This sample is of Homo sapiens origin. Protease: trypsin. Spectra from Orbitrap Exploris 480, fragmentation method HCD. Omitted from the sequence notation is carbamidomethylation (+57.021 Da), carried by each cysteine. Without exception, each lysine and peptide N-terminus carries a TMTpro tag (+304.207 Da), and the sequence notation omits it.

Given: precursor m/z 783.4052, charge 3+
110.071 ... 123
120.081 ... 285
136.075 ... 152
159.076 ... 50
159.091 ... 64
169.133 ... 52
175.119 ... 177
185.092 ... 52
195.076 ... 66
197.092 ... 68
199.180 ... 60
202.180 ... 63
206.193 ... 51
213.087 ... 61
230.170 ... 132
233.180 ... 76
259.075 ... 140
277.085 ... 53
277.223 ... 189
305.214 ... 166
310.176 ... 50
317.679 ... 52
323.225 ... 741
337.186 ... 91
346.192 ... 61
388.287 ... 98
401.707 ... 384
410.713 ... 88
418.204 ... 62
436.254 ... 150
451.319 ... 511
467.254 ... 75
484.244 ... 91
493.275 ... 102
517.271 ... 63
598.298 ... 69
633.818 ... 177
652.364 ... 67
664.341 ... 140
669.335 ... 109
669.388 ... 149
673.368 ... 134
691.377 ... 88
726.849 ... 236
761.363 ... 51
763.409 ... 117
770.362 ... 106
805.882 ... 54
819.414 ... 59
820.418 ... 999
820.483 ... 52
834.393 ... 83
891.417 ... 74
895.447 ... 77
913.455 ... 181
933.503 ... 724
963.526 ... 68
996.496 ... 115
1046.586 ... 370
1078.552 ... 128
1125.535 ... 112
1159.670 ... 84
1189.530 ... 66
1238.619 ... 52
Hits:
- MGPTELLIEM(ox)EDW(diox)K	90%
Chemical formula: C91[13C]14H168N18[15N]4O33S2 | Calculated mass: 2347.1937 Da | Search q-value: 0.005 | Source protein: Fibrinogen beta chain (FGB, P02675) | Species: Homo sapiens
Annotation: 159.091 is imm W, 305.214 is intact tag, 436.254 is b1, 451.319 is y1, 493.275 is b2, 652.364 is y2-NH3, 669.388 is y2, 673.368 is b4-H2O, 691.377 is b4, 820.418 is b5, 895.447 is y4-H2O, 913.455 is y4, 933.503 is b6, 996.496 is y5-CH4SO, 1046.586 is b7, 1125.535 is y6-CH4SO, 1159.670 is b8, 1189.530 is y6, 1238.619 is y7-CH4SO